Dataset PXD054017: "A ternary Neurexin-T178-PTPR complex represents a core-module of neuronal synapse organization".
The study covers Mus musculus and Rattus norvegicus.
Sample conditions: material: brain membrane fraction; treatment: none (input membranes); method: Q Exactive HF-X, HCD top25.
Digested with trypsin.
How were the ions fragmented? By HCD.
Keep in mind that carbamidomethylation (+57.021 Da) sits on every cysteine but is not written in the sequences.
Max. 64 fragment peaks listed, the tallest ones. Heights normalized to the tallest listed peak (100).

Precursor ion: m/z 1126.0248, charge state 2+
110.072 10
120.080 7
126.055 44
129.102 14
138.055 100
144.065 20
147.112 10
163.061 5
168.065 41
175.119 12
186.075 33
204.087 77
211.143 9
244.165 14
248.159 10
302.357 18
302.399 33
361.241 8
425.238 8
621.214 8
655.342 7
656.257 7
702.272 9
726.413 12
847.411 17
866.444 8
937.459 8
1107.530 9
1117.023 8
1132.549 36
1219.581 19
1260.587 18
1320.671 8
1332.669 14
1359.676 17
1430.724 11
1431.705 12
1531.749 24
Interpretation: AMSDDTVTAVCCTLHEVITK (high)
PTMs: only the fixed ones
Elemental formula: C92H155N25O34S3
Monoisotopic mass: 2250.0330 Da
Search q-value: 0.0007
Order taken from the database: A1-D5, C11-L14, H15-V17
Ion assignments: 110.072: imm(H); 129.102: y1-18; 147.112: y1; 248.159: y2; 361.241: y3; 621.214: b6; 702.272: b7-18; 726.413: y6; 866.444: y15^2+; 1117.023: prec-18^2+; 1260.587: y10; 1359.676: y11; 1430.724: y12; 1431.705: y12 iso1; 1531.749: y13